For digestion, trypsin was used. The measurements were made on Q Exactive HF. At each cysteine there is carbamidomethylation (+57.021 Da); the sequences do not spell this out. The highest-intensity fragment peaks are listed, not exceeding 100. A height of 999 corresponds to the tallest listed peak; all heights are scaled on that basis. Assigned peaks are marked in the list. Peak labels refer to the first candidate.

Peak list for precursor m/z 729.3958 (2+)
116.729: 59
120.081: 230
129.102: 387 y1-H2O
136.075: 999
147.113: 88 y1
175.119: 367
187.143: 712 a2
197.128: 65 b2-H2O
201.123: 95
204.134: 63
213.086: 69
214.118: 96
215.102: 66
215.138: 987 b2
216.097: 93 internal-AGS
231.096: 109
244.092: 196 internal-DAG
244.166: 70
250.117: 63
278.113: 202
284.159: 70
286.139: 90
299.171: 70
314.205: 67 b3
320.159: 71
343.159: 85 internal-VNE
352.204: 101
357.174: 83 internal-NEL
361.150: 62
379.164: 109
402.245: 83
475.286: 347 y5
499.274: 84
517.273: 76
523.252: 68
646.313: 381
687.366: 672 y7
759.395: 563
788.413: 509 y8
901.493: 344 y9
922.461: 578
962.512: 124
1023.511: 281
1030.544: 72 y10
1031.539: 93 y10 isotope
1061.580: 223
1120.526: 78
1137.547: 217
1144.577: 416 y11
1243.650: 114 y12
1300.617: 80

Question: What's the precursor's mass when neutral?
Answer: 1456.777 Da, found by subtracting 1.00728 from the m/z and multiplying the difference by 2.

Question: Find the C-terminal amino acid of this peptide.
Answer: Residue: lysine (K).

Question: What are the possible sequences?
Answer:
- TLVNELTPDAGSIK [very high, 99%]
Further peaks fit a co-eluting peptide: GVYNTYIEDNLR/2 at m/z 728.86, with y1 175.119, b3 320.159, y3 402.245, y4 517.273, y5 646.313, y6 759.395, y7 922.461, y8 1023.511, y9 1137.547, y10 1300.617